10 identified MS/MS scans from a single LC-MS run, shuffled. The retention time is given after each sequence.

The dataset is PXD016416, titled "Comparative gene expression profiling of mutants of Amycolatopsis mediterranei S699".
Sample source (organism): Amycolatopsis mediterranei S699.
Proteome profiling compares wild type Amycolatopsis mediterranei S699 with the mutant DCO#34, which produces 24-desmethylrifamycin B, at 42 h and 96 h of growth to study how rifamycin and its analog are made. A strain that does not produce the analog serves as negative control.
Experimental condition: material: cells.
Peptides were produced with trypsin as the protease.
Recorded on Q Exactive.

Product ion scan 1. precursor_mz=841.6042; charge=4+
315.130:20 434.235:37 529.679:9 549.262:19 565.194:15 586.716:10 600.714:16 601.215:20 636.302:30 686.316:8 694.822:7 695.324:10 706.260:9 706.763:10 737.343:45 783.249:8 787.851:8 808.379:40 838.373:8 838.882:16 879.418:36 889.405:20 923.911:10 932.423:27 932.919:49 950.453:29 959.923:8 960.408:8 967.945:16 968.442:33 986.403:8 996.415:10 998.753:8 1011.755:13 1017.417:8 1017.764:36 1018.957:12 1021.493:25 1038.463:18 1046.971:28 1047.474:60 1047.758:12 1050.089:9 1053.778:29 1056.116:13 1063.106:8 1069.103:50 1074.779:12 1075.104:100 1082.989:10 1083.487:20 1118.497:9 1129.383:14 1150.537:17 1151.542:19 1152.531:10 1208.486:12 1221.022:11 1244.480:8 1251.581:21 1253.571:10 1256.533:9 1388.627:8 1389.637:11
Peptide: AAGDGDDDHAGM(+15.99)AAGTASTTGEHTEAAAATSDSTAR
Match confidence: very strong
Annotation:
ion	m/z
b4	315.130
y4	434.235
y5	549.262
b12²⁺	565.194
b13²⁺	600.714
b13²⁺ iso1	601.215
y6	636.302
y14-NH3²⁺	686.316
y14²⁺	694.822
y14²⁺ iso1	695.324
b16-H2O²⁺	706.260
b16-H2O²⁺ iso1	706.763
y7	737.343
y16²⁺	787.851
y8	808.379
y17²⁺	838.373
y9	879.418
y19-NH3²⁺	923.911
y19²⁺	932.423
y19²⁺ iso1	932.919
y10	950.453
y20²⁺	967.945
y20²⁺ iso1	968.442
y11	1021.493
y22-NH3²⁺	1038.463
y22²⁺	1046.971
y22²⁺ iso1	1047.474
b12	1129.383
y12	1150.537
y12 iso1	1151.542
y13	1251.581
y14	1388.627
y14 iso1	1389.637
Retention time: 27.9 min

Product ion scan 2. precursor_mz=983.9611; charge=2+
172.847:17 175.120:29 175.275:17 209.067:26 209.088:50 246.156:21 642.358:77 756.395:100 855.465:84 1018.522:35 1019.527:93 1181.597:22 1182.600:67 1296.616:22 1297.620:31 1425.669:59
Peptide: LGENEQDYYVNGPELAR
Match confidence: very strong
Annotation:
ion	m/z
y1	175.120
y2	246.156
y6	642.358
y7	756.395
y8	855.465
y9	1018.522
y10	1181.597
y11	1296.616
y11 iso1	1297.620
Retention time: 47.0 min

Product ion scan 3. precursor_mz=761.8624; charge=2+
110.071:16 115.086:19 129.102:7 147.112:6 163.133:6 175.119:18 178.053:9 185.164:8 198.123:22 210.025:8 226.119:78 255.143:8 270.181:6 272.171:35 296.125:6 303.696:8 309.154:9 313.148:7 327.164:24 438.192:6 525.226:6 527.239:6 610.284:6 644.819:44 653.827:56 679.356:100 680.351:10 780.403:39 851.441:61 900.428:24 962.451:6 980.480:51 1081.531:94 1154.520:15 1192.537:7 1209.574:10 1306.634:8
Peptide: ESPQTEATPFYPR
Match confidence: very strong
Annotation:
ion	m/z
y1	175.119
int(PQ-CO)	198.123
int(PQ)	226.119
y2-NH3	255.143
y2	272.171
b3-H2O	296.125
int(PQT-H2O)	309.154
int(SPQ)	313.148
int(PQT)	327.164
b5-H2O	525.226
y11-H2O²⁺	644.819
y11²⁺	653.827
y5	679.356
y6	780.403
y7	851.441
y8	980.480
y9	1081.531
y11	1306.634
Retention time: 37.3 min

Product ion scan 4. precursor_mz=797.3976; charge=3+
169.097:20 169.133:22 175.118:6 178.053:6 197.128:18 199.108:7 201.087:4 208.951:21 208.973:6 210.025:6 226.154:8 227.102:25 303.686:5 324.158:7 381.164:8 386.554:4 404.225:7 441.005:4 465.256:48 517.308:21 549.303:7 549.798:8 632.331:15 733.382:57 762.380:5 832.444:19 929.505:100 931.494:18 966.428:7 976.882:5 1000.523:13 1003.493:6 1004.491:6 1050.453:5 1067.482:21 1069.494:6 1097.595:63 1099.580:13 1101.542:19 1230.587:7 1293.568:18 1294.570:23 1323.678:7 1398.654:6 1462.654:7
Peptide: KPPYFEGM(+15.99)TPEPAPVTDITGAR
Match confidence: very strong
Annotation:
ion	m/z
int(PA)	169.097
int(PV-CO)	169.133
y1	175.118
int(PV)	197.128
int(TP)	199.108
b2	226.154
int(PE)	227.102
y4	404.225
y9²⁺	465.256
y5	517.308
y11²⁺	549.303
y6	632.331
y7	733.382
b6	762.380
y8	832.444
y9	929.505
b8	966.428
y10	1000.523
b9-NH3	1050.453
b9	1067.482
y11	1097.595
b11	1293.568
b11 iso1	1294.570
y13	1323.678
Retention time: 42.0 min

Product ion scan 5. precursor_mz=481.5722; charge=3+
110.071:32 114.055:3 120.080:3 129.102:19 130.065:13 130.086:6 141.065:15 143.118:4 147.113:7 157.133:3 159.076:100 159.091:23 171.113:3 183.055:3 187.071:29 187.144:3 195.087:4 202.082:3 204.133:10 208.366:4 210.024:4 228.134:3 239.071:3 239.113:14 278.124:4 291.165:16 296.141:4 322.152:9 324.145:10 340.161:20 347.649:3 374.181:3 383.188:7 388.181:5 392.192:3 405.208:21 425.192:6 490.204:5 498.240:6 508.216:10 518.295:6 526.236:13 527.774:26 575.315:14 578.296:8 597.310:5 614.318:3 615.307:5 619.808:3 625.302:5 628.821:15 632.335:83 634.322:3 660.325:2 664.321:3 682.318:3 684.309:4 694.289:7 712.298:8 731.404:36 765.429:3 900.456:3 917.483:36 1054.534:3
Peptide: DATTHWVGGLNSGK
Match confidence: very strong
Annotation:
ion	m/z
H immonium	110.071
y1-H2O	129.102
y1-NH3	130.086
int(GL-CO)	143.118
y1	147.113
a2	159.076
W immonium	159.091
int(GL)	171.113
b2	187.071
int(NS)	202.082
y2	204.133
int(LN)	228.134
int(TH)	239.113
y3	291.165
int(TTH-H2O)	322.152
int(HW)	324.145
int(TTH)	340.161
b6-H2O²⁺	347.649
y4-NH3	388.181
y4	405.208
int(THW)	425.192
b5-H2O	508.216
y5	518.295
y10²⁺	527.774
y6	575.315
y11²⁺	578.296
y7-H2O	614.318
y7-NH3	615.307
y12-H2O²⁺	619.808
y12²⁺	628.821
y7	632.335
a6	684.309
b6-H2O	694.289
b6	712.298
y8	731.404
y9-NH3	900.456
y9	917.483
y10	1054.534
Retention time: 41.3 min

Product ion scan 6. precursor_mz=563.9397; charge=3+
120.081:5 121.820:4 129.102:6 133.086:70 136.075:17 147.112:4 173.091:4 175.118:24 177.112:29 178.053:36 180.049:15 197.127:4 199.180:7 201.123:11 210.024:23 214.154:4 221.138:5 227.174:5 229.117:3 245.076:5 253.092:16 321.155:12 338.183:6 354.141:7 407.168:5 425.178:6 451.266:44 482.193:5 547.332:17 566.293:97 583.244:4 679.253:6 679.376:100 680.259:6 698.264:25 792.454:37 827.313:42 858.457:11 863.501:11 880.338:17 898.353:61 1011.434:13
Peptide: DHTAGTDEALLDIYR
Match confidence: very strong
Annotation:
ion	m/z
Y immonium	136.075
int(TA)	173.091
y1	175.118
int(LL-CO)	199.180
int(LD-CO)	201.123
int(LL)	227.174
int(LD)	229.117
int(DE)	245.076
b2	253.092
y2-NH3	321.155
y2	338.183
b3	354.141
b4-H2O	407.168
b4	425.178
y3	451.266
b5	482.193
y4	566.293
b6	583.244
y5	679.376
b7-H2O	680.259
b7	698.264
y6	792.454
b8	827.313
y7	863.501
b9-H2O	880.338
b9	898.353
b10	1011.434
Retention time: 43.5 min

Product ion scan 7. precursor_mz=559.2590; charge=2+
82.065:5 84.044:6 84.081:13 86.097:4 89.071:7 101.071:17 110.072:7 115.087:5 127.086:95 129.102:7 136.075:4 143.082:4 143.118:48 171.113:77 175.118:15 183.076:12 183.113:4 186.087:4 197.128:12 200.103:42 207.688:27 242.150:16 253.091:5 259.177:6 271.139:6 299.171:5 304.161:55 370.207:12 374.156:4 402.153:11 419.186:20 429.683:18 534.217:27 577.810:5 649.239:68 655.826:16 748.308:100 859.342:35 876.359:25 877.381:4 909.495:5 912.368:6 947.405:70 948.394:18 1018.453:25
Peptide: VAAQVDDDER
Match confidence: very strong
Annotation:
ion	m/z
E-H2O immonium	84.044
Q immonium	101.071
int(AA-CO)	115.087
int(AA)	143.082
a2	143.118
b2	171.113
y1	175.118
int(AQ)	200.103
b3	242.150
int(AAQ)	271.139
int(AQV)	299.171
y2	304.161
b4	370.207
y3	419.186
y7-H2O²⁺	429.683
y4	534.217
y5	649.239
y6	748.308
y7-NH3	859.342
y7	876.359
y8	947.405
Retention time: 23.3 min

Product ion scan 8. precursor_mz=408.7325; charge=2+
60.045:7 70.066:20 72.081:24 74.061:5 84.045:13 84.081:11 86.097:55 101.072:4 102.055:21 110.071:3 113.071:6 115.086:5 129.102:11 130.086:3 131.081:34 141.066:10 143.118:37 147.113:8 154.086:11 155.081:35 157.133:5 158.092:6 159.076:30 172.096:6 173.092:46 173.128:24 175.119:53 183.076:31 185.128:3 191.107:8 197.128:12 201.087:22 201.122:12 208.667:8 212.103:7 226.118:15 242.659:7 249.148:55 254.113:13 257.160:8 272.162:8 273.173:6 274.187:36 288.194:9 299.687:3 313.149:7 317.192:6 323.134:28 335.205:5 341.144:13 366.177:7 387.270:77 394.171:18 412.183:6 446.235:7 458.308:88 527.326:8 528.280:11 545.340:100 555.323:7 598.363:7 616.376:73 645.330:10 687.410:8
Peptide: EAASALVR
Match confidence: very strong
Annotation:
ion	m/z
S immonium	60.045
V immonium	72.081
E-H2O immonium	84.045
L/I immonium	86.097
a1	102.055
int(AS-CO)	131.081
int(AS-H2O)	141.066
int(AL-CO)	157.133
y1-NH3	158.092
int(AS)	159.076
a2	173.092
y1	175.119
b2-H2O	183.076
int(AL)	185.128
b2	201.087
b3-H2O	254.113
y2-NH3	257.160
int(SAL)	272.162
y5²⁺	273.173
y2	274.187
y6-H2O²⁺	299.687
y7-H2O²⁺	335.205
b4-H2O	341.144
y3	387.270
b5-H2O	412.183
y4	458.308
y5-H2O	527.326
y5	545.340
y6-H2O	598.363
y6	616.376
y7	687.410
Retention time: 27.0 min

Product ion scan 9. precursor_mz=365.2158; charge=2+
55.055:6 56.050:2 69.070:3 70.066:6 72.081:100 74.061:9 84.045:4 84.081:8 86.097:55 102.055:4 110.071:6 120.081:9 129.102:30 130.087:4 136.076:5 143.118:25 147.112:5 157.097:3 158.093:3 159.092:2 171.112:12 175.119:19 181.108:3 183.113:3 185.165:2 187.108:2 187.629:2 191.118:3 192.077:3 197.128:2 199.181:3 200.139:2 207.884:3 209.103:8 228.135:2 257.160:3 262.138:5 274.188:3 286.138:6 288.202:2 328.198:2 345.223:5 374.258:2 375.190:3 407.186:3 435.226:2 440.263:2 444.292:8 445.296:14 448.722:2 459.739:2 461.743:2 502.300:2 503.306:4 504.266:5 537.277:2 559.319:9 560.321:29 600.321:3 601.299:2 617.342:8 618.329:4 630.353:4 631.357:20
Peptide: VADVAVR
Match confidence: very strong
Annotation:
ion	m/z
V immonium	72.081
a2	143.118
y1-NH3	158.093
b2	171.112
y1	175.119
y2-NH3	257.160
y2	274.188
b3	286.138
y3-NH3	328.198
y3	345.223
y4	444.292
y5	559.319
y6	630.353
Retention time: 30.2 min

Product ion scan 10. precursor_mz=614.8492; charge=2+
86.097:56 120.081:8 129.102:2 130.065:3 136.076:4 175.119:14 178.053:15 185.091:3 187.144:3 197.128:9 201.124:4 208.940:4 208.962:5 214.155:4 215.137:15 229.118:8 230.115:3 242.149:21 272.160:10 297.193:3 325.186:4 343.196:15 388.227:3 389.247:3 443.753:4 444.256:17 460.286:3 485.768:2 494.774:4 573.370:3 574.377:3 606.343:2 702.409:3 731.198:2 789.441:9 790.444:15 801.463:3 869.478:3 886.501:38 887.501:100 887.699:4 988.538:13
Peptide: AGLTPSELATLR
Match confidence: very strong
Annotation:
ion	m/z
L/I immonium	86.097
y1	175.119
int(PS)	185.091
int(LT-CO)	187.144
int(LT-H2O)	197.128
a3	214.155
int(LT)	215.137
b3	242.149
int(GLT)	272.160
b4-H2O	325.186
b4	343.196
y3	389.247
y8²⁺	443.753
y4	460.286
y9-NH3²⁺	485.768
y5	573.370
precursor-NH3²⁺	606.343
y6	702.409
y7	789.441
y8-NH3	869.478
y8	886.501
Retention time: 42.4 min